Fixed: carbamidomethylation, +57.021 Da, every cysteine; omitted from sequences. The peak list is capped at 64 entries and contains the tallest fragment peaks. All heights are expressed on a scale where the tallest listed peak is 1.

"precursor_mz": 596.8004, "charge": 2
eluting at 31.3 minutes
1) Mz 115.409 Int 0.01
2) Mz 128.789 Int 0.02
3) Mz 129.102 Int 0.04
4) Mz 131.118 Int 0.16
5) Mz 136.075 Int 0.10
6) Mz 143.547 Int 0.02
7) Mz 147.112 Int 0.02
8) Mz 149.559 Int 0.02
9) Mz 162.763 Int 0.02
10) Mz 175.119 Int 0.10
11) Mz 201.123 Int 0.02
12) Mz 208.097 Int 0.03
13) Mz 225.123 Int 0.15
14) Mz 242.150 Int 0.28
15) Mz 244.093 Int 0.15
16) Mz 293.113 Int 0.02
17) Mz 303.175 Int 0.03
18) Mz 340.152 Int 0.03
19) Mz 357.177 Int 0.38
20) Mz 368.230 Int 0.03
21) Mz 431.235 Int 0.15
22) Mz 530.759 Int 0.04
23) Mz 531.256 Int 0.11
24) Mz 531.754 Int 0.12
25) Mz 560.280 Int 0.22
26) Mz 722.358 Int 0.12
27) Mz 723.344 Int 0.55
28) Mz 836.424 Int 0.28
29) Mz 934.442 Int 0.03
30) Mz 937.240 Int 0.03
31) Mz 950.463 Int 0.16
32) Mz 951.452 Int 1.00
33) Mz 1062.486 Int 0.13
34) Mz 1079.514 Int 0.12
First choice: IQDIYQ[Deamidated]QQR - 95%
PTMs: deamidation on Q6; Monoisotopic mass: 1191.5884 Da; Error: -1.8 ppm; Explained intensity: 84%; Bond coverage: 8 of 8
Interpreted peaks:
imm Y: 136.075
y1: 175.119
b2-NH3: 225.123
b2: 242.150
int. QD: 244.093
int. YQ[Deamidated]: 293.113
y2: 303.175
b3-NH3: 340.152
b3: 357.177
y3: 431.235
y8-H2O++: 531.256
y8-NH3++: 531.754
y4: 560.280
y5: 723.344
y6: 836.424
y7: 951.452
y8-NH3: 1062.486
y8: 1079.514

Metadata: This one is from Homo sapiens. The spectra were recorded with HCD fragmentation.